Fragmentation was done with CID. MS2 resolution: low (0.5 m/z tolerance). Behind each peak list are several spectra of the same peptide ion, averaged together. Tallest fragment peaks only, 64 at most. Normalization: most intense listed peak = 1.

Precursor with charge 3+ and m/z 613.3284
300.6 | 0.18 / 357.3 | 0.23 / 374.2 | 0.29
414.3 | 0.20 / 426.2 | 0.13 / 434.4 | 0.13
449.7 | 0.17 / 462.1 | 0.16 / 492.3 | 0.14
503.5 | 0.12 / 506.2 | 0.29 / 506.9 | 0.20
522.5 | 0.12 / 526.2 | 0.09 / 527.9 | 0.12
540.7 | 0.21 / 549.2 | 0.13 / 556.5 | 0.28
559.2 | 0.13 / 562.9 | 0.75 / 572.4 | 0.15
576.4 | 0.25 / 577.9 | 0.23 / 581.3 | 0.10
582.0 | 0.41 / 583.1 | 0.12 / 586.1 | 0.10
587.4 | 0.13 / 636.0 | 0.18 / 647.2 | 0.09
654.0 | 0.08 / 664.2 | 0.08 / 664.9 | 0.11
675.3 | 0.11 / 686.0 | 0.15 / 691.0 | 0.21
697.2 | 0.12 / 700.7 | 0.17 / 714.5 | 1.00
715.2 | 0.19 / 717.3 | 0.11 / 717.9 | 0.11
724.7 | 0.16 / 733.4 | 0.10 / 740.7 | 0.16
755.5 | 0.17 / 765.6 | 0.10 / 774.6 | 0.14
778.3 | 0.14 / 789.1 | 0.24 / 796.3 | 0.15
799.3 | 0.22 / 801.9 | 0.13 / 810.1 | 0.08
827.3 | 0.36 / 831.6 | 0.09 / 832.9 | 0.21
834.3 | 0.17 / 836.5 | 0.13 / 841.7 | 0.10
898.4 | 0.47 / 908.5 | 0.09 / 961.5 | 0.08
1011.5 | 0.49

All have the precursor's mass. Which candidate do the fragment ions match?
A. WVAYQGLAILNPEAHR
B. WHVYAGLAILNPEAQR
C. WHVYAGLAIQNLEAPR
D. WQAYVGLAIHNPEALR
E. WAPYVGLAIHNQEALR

Option B, WHVYAGLAILNPEAQR. Matched b and y ions per candidate: 3 for A, 14 for B, 11 for C, 4 for D and 5 for E.

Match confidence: secure, 99%
Labelled peaks:
714.5	y6
562.9	y10(2+) or b10(2+)
1011.5	y9 or b9
898.4	b8
827.3	y7 or b7
506.2	y9(2+) or b9(2+)
374.2	y3
414.3	b7(2+) or y7(2+)
449.7	b8(2+)
586.1	b4